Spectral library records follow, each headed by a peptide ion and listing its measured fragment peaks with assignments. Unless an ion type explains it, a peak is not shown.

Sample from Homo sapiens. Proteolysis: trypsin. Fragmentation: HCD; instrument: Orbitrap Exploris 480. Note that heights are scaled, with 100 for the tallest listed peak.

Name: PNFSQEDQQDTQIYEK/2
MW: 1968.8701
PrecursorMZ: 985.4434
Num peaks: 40
120.081 12 imm. F
129.102 23 y_1-H2O
130.087 10 y_1-NH3
136.076 24 imm. Y
147.113 26 y_1
184.109 9 a_2
212.103 100 b_2
230.114 5 int TQ
258.146 18 y_2-H2O
262.116 6 int NF
276.156 16 y_2
345.141 8 int SQE
359.173 38 b_3
428.192 9 b_4-H2O
429.179 5 b_4-NH3
439.218 54 y_3
446.205 13 b_4
552.300 17 y_4
556.246 5 b_5-H2O
574.257 10 b_5
680.361 12 y_5
686.288 6 b_6-NH3
703.306 12 b_6
781.406 25 y_6
801.316 6 b_7-NH3
818.322 13 b_7
896.436 16 y_7
946.381 6 b_8
976.924 6 prec-NH3++
1024.476 13 y_8
1135.523 11 y_9-NH3
1152.550 14 y_9
1189.481 7 b_10
1267.589 17 y_10
1378.609 9 y_11-H2O
1396.619 19 y_11
1418.591 8 b_12
1524.677 9 y_12
1611.707 24 y_13
1758.775 15 y_14
ID confidence: 99%

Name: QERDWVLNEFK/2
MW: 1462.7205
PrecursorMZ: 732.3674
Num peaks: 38
120.081 93 imm. F
129.103 95 y_1-H2O
130.086 50 y_1-NH3
147.113 80 y_1
159.092 13 imm. W
228.135 15 int LN
244.093 26 int NE
258.109 17 b_2
276.170 13 y_2-H2O
294.181 93 y_2
357.176 12 int LNE
405.214 28 y_3-H2O
407.697 11 b_6++
423.225 14 y_3
512.258 10 b_8-H2O++
520.242 10 y_4-NH3
521.258 14 b_8++
529.236 23 b_4
537.268 26 y_4
576.773 12 b_9-H2O++
585.787 13 b_9++
650.350 23 y_5
715.318 33 b_5
723.363 35 prec-H2O++
723.856 46 prec-NH3++
786.389 22 a_6
797.360 17 b_6-NH3
814.386 77 b_6
899.472 25 a_7
910.439 14 b_7-NH3
927.469 70 b_7
1024.491 15 b_8-NH3
1041.512 50 b_8
1142.558 58 a_9
1153.528 17 b_9-NH3
1170.556 100 b_9
1289.628 23 a_10
1317.628 22 b_10
ID confidence: 99%